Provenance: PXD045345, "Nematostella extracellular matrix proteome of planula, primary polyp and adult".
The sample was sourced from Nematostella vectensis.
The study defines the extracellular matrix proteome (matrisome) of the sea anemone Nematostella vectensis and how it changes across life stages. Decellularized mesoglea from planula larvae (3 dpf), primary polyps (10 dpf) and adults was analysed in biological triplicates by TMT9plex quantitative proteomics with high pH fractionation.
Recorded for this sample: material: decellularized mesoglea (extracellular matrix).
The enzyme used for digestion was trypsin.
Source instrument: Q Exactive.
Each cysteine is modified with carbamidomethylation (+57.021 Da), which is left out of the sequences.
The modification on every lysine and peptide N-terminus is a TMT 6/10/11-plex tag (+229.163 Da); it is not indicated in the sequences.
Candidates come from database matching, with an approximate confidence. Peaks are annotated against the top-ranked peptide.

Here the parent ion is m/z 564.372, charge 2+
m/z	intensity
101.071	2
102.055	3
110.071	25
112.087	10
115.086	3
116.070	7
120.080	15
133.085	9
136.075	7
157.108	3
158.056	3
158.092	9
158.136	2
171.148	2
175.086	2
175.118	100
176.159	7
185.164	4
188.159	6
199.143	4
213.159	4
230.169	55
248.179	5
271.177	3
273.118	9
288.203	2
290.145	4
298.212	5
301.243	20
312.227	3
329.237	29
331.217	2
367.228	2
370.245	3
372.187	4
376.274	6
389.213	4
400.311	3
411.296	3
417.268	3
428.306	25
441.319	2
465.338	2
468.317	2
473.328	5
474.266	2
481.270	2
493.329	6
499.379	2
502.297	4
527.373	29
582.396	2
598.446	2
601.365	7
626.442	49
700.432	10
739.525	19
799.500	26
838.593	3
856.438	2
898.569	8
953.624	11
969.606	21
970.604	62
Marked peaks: 175.118 y1 +R, 290.145 y2 +D, 389.213 y3 +V, 502.297 y4 +I, 601.365 y5 +V, 700.432 y6 +V, 799.500 y7 +V, 329.237 b1 +V, 428.306 b2 +V, 527.373 b3 +V, 626.442 b4 +V, 739.525 b5 +I, 838.593 b6 +V, 953.624 b7 +D, 157.108 y1-H2O, 158.092 y1-NH3, 273.118 y2-NH3, 372.187 y3-NH3, 301.243 a1, 400.311 a2, 499.379 a3, 598.446 a4, 171.148 internal-VV-CO, 185.164 internal-VI-CO, 199.143 internal-VV, 213.159 internal-VI, 298.212 internal-VVV, 312.227 internal-VVI, 411.296 internal-VVVI, 112.087 imm(R-NH3), 230.169 whole tag
Candidate sequences:
1) VVVVIVDR (prob. 0.99)
Chemical formula: C49[13C]4H95N12[15N]O13; Calculated mass: 1126.7277 Da; Cleavages seen: 7 of 7; Taxon: Nematostella vectensis; Measured neutral mass: 1126.729 Da; Stretches of unproven order: none